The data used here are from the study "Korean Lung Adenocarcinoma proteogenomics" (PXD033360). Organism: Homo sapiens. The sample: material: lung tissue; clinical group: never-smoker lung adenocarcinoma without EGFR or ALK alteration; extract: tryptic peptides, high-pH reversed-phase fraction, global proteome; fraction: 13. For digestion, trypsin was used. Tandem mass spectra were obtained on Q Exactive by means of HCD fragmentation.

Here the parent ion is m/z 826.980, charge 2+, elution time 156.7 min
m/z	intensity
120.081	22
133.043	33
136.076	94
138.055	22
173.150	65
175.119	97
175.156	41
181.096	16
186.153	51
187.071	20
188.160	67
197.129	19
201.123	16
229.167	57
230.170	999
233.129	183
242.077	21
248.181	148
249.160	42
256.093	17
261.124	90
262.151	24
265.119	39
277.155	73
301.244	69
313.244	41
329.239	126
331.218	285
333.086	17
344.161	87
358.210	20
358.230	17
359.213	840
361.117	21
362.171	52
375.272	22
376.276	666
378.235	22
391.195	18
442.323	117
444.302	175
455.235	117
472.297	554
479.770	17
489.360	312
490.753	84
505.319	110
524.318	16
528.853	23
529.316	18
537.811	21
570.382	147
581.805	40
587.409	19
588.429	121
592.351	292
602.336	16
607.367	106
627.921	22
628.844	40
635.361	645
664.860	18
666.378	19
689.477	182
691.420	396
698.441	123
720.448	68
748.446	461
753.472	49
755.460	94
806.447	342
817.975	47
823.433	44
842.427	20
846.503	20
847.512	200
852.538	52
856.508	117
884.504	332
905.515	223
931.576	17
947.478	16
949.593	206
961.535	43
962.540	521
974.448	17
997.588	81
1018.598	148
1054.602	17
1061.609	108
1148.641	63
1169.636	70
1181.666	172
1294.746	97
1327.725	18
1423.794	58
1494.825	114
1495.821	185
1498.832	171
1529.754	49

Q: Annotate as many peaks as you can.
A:
mz,ion
376.276,y1 +K[TMT6plex]
505.319,y2 +E
592.351,y3 +S
691.420,y4 +V
806.447,y5 +D
905.515,y6 +V
1018.598,y7 +L
1181.666,y8 +Y
1294.746,y9 +I
359.213,b1 +[TMT6plex]-E
472.297,b2 +I
635.361,b3 +Y
748.446,b4 +L
847.512,b5 +V
962.540,b6 +D
1061.609,b7 +V
1148.641,b8 +S
331.218,a1
444.302,a2
607.367,a3
720.448,a4
817.975,precursor-H2O++
249.160,internal IY-CO
277.155,internal IY
136.076,imm. Y
230.170,intact tag

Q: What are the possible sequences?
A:
1) [TMT6plex]-EIYLVDVSEK[TMT6plex] (prob. 0.99)

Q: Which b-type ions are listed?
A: b1, b2, b3, b4, b5, b6, b7 and b8.

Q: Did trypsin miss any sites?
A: It has none.

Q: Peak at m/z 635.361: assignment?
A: The annotation at m/z 635.361 is b3, which stands for the first 3 residues (EIY), charge 1+.